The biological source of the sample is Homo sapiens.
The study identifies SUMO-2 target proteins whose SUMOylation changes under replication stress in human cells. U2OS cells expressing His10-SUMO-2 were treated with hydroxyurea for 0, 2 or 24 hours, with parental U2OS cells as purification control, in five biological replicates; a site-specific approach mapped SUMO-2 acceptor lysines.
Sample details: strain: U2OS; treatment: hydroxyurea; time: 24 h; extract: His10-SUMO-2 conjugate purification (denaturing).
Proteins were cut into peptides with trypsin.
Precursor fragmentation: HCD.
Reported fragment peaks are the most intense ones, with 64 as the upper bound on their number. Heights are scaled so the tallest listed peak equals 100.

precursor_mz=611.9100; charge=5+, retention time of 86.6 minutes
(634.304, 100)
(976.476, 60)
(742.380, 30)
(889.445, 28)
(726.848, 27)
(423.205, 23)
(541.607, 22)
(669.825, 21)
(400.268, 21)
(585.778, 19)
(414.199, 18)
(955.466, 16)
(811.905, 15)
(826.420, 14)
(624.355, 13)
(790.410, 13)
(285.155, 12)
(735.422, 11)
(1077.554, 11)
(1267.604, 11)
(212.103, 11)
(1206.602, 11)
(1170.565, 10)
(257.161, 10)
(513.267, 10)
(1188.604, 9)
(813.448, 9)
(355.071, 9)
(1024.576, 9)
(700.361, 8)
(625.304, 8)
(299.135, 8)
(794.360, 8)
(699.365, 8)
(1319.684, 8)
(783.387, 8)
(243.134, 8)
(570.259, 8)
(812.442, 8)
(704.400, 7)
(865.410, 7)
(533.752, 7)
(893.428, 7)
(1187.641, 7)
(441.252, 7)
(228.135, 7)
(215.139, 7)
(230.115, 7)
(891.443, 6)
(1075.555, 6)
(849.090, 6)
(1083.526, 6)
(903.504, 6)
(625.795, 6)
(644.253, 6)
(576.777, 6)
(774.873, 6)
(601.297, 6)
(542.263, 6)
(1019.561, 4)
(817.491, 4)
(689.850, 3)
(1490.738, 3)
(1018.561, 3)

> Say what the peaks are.
400.268 y3 +PRK, 624.355 y5 +SH, 826.420 y7 +SD, 955.466 y8 +E, 1083.526 y9 +Q, 542.263 y9++, 1170.565 y10 +S, 585.778 y10++, 1267.604 y11 +P, 634.304 y11++, 423.205 y11+++, 669.825 y12++ +A, 726.848 y13++ +N, 783.387 y14++ +L, 285.155 b3 +(+43.01)-GAI, 414.199 b4 +E, 513.267 b5 +V, 1024.576 b9, 1187.641 b10 +Y, 1490.738 b13 +SSE, 533.752 y9-NH3++, 576.777 y10-H2O++, 625.304 y11-H2O++, 625.795 y11-NH3++, 774.873 y14-NH3++, 257.161 a3, 215.139 internal IE-CO, 228.135 internal LN, 243.134 internal IE, 644.253 internal PSQESD

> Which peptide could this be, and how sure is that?
(+43.01)-GAIEVLIREYSSELNAPSQESDSHPRK
How sure: near certain

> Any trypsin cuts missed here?
2; cleavage was missed after R8 and R26.

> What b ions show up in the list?
b3, b4, b5, b9, b10 and b13.

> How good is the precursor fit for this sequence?
The theoretical value, m/z 611.9074, yields a relative error of +4.2 ppm.